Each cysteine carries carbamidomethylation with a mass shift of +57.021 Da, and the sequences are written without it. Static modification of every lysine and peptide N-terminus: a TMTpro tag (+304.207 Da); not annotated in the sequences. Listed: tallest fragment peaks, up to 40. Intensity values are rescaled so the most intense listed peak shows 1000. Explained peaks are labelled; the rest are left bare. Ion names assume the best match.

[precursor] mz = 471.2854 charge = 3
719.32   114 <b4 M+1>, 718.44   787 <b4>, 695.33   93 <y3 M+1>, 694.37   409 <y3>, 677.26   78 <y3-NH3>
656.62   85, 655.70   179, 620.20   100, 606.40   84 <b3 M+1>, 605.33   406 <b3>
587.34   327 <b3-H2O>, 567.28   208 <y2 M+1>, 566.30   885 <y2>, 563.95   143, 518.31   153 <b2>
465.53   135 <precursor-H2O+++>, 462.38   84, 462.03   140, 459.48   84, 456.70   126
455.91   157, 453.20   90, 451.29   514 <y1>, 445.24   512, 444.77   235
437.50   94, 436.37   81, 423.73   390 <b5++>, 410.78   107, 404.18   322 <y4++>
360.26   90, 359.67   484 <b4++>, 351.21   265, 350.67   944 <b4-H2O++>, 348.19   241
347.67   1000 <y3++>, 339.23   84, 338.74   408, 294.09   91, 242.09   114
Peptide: NVSIQDK
Match confidence: 99%
Next best: none close
Mods: only the fixed ones | Formula: C49[13C]14H108N12[15N]4O19 | Precursor mass error: +1.1 ppm | Share of listed intensity explained: 68% | Cleavages seen: 5 of 6 | Observed mass: 1410.834 Da | Stretches of unproven order: N1-V2

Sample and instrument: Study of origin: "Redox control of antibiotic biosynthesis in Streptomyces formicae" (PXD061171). The material is from Streptomyces formicae. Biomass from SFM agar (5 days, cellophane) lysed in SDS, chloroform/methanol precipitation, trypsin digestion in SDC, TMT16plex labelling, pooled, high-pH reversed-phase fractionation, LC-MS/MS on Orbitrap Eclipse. Protease for the digest: trypsin. The instrument was Orbitrap Eclipse, and the fragmentation method was CID. The fragment scans are low resolution (about ±0.5 m/z).